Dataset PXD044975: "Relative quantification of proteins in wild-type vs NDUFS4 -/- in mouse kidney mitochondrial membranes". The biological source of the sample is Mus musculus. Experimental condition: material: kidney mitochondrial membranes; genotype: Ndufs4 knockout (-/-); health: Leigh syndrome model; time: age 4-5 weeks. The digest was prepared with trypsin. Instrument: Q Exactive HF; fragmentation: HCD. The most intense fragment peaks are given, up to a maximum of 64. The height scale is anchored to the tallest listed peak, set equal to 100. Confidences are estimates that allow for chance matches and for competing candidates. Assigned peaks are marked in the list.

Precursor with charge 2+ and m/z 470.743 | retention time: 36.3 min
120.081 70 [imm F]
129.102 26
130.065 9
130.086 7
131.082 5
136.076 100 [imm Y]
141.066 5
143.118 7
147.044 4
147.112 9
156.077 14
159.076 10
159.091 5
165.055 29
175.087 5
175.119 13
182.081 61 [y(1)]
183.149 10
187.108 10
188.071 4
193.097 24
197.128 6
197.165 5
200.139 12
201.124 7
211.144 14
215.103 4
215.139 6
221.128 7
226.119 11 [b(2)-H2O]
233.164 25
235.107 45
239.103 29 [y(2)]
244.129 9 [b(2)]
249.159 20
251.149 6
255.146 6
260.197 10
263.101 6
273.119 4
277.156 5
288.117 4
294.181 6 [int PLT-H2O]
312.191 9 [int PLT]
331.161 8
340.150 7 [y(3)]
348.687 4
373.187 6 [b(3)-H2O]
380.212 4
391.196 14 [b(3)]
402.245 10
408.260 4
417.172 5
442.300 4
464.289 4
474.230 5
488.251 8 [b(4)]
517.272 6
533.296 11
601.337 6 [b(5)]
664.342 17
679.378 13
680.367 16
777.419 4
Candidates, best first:
- KDFPLTGY (0.99)
Formula: C45H65N9O13
Backbone bonds with an ion: 6 of 7
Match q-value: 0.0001
Source protein: NADH dehydrogenase [ubiquinone] iron-sulfur protein 3, mitochondrial (Ndufs3, Q9DCT2)
Precursor neutral mass: 939.471 Da
Specificity: one end was not made by the enzyme
Order not fixed by the main ion series: K1-D2